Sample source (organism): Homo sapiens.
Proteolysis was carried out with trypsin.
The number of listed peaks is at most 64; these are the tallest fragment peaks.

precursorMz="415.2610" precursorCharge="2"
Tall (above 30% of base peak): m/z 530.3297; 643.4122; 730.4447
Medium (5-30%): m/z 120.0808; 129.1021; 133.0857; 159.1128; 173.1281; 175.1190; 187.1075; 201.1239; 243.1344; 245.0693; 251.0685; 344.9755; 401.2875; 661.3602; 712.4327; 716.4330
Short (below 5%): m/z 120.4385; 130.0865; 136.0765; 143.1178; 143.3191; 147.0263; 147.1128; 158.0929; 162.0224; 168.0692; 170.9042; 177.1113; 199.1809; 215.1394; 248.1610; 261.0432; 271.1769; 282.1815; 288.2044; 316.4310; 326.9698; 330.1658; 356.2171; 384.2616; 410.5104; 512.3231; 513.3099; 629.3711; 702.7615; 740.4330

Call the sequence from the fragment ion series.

Converting the precursor at m/z 415.2610 (2+) to neutral mass gives 828.507 Da.

y ladder, starting at 19.018 for water plus a proton, read from the C-terminus:
y1 175.1190: +156.1012 = R
y2 288.2044: +113.0854 = L/I
y3 401.2875: +113.0831 = L/I
y4 530.3297: +129.0422 = possibly E
y5 643.4122: +113.0825 = L/I
y6 730.4447: +87.0325 = S
Gap from the last y ion to MH+: 99.07 = V

These steps get as far as VSL(129.0422 Da)LLR, leaving the gaps open. Mass does not tell L from I, so L stands for either.

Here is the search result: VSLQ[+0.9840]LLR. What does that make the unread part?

129.0422 = Q[+0.9840] (calculated 129.043)
Calculated mass 828.507 Da; observed 828.507 Da.

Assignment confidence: 0.99
Assignments: y1-NH3 at 158.0929; a2 at 159.1128; int(SL-CO) at 173.1281; y1 at 175.1190; b2 at 187.1075; int(SL) at 201.1239; int(LQ[+0.9840]-CO) at 215.1394; int(LQ[+0.9840]) at 243.1344; y2-NH3 at 271.1769; b3-H2O at 282.1815; y2 at 288.2044; int(SLQ[+0.9840]) at 330.1658; int(LQ[+0.9840]L) at 356.2171; y3-NH3 at 384.2616; y3 at 401.2875; y4-H2O at 512.3231; y4 at 530.3297; y5 at 643.4122; y6-H2O at 712.4327; y6 at 730.4447